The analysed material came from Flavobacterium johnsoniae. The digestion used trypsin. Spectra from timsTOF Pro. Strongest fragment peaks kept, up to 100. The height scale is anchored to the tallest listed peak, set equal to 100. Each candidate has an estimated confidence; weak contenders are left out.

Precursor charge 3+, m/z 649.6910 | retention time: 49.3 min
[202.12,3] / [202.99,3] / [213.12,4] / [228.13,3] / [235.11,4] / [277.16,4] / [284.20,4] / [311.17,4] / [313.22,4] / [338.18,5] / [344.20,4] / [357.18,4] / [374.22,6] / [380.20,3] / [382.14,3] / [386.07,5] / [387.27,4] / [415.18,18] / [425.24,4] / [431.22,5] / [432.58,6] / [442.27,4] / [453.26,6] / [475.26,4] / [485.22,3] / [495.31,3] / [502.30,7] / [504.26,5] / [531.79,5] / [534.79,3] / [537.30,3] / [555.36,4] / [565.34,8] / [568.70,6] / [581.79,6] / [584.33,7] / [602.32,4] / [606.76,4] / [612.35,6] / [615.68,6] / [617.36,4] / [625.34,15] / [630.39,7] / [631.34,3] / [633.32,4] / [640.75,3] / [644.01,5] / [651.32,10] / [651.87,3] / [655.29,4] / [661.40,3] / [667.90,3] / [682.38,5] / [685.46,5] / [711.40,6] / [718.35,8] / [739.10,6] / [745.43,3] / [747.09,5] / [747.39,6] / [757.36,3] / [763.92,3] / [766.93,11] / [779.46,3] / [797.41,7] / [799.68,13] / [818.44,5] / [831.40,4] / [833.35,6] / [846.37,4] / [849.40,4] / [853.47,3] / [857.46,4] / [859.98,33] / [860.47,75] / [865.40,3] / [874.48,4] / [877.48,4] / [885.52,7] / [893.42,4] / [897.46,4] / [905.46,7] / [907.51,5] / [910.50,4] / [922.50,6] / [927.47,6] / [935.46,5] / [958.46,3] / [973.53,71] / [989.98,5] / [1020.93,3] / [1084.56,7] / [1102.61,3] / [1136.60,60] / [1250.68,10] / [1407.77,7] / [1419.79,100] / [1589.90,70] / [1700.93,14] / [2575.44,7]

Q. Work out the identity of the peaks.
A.
mz,ion
1419.79,y12
973.53,y8
1589.90,y14
1136.60,y9
859.98,y15²⁺
415.18,b4
625.34,y10²⁺
1700.93,y15-H2O
766.93,y13²⁺
630.39,y5
502.30,y4
644.01,precursor-NH3³⁺
907.51,y16-H2O²⁺
357.18,int(EGIG)
284.20,int(IGI)
387.27,y3
745.43,y6
228.13,int(GIG)

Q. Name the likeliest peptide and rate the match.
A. DIEGIGIIYLDDKDIVR, 99%

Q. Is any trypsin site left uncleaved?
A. 1 (after K13).

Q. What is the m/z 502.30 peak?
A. m/z 502.30 is due to y4, that is, the last 4 residues (DIVR), charge 1+.

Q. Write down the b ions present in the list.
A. b4.